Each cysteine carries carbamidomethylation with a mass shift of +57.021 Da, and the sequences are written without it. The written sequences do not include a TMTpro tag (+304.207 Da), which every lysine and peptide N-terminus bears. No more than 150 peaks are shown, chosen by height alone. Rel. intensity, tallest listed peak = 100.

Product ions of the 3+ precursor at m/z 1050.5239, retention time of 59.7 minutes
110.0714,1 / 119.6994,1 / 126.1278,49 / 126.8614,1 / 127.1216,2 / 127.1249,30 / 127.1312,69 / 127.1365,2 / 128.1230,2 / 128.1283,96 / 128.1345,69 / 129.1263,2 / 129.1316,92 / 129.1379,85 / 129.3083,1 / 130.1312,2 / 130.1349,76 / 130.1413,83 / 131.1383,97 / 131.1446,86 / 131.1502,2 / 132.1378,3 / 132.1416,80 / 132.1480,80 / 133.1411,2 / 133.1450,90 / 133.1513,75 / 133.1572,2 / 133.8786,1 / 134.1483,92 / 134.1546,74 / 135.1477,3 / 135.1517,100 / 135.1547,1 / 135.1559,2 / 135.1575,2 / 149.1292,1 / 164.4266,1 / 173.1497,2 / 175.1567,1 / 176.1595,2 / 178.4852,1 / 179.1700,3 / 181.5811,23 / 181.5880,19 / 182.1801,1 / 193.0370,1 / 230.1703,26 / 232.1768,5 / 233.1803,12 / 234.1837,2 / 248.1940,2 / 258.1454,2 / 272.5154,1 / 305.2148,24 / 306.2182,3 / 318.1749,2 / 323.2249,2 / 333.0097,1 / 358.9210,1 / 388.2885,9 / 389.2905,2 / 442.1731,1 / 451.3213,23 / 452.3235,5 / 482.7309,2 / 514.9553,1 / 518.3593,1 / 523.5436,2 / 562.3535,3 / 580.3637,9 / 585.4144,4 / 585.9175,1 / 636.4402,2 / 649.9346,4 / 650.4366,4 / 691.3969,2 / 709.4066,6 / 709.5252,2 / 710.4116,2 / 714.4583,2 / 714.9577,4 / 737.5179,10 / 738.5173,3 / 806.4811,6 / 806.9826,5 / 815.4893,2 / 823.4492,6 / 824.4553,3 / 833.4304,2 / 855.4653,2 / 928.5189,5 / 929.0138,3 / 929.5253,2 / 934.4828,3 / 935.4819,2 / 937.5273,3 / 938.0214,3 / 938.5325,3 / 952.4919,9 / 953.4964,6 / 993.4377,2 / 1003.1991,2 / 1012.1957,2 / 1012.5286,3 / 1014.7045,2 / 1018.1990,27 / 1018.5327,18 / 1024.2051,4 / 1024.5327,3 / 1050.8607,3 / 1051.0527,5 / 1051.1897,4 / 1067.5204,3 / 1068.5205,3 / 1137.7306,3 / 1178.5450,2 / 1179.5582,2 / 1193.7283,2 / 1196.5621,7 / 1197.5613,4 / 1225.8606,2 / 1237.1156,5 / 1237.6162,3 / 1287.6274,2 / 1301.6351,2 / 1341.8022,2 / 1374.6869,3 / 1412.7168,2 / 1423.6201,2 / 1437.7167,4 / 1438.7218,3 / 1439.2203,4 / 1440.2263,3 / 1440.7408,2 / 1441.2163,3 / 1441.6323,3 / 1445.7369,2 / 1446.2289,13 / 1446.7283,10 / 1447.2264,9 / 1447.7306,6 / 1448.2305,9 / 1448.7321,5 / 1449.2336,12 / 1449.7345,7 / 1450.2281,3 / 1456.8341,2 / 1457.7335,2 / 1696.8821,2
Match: KKEES[Phospho]DEDEDENEEK, almost certain
Mods: phosphorylation on S5; Molecular formula: C104[13C]28H214N23[15N]8O53P; Calculated mass: 3148.5443 Da; Error: +1.8 ppm; Cleavages seen: 12 of 14; Source protein: Ubiquitin-like domain-containing protein (PF3D7_0819600, Q8IB31); Location: 192-206; Species: Plasmodium falciparum; Stretches of unproven order: S5-D6, E7-D8
Fragment matches: 126.13 reporter ion, 127.12 reporter ion, 127.12 reporter ion, 127.13 reporter ion, 127.14 reporter ion, 128.12 reporter ion, 128.13 reporter ion, 128.13 reporter ion, 129.13 reporter ion, 129.13 reporter ion, 129.14 reporter ion, 130.13 reporter ion, 130.13 reporter ion, 130.14 reporter ion, 131.14 reporter ion, 131.14 reporter ion, 131.15 reporter ion, 132.14 reporter ion, 132.14 reporter ion, 132.15 reporter ion, 133.14 reporter ion, 133.15 reporter ion, 133.15 reporter ion, 133.16 reporter ion, 134.15 reporter ion, 134.15 reporter ion, 135.15 reporter ion, 135.15 reporter ion, 135.15 reporter ion, 135.16 reporter ion, 135.16 reporter ion, 305.21 cleaved tag, 306.22 cleaved tag iso1, 451.32 y1, 452.32 y1 iso1, 562.35 y2-H2O, 580.36 y2, 585.41 b2 2+, 585.92 b2 2+ iso1, 649.93 b3 2+, 650.44 b3 2+ iso1, 691.40 y3-H2O, 709.41 y3, 709.53 a1, 710.41 y3 iso1, 714.46 b4 2+, 737.52 b1, 738.52 b1 iso1, 806.48 b6-H3PO4 2+, 806.98 b6-H3PO4 2+ iso1, 823.45 y4, 824.46 y4 iso1, 855.47 b6 2+, 928.52 b8-H3PO4 2+, 929.01 b8-H3PO4 2+ iso1, 934.48 y5-H2O, 935.48 y5-H2O iso1, 952.49 y5, 953.50 y5 iso1, 1067.52 y6, 1068.52 y6 iso1, 1178.55 y7-H2O, 1179.56 y7-H2O iso1, 1196.56 y7, 1197.56 y7 iso1

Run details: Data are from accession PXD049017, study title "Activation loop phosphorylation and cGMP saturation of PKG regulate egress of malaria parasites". The sample was sourced from Plasmodium falciparum 3D7. Sample conditions: strain: 3D7; material: schizonts; treatment: compound 2 for 2 h then washout for 15 min; extract: phosphopeptides (SMOAC TiO2 and Fe-NTA), high pH reversed-phase fraction; tmt mix: PKG-GFP control, pkg T695A and pkg T695E lines (rapamycin treated), 3 biological x 2 technical replicates; fraction: 4. Digestion enzyme: trypsin. Precursors were fragmented using HCD; instrument: Orbitrap Eclipse.